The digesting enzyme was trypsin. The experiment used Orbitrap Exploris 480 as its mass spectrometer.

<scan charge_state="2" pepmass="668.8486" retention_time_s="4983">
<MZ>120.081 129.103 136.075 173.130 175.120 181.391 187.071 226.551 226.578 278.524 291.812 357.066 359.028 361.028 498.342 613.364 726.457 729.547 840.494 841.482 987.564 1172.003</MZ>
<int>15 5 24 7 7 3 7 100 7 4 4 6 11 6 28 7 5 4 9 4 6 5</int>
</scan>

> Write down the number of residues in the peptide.
It has 11 residues.

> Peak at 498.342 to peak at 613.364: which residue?
It works out to 115.022, which fits aspartate (D) (residue mass 115.027).

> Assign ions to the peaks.
y1 175.12, y4 498.34, y5 613.36, y6 726.46, y7 840.49, y8 987.56, b2 187.07, F immonium 120.08, Y immonium 136.08

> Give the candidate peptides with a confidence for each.
EGYFNIDPILR (confident, 99%)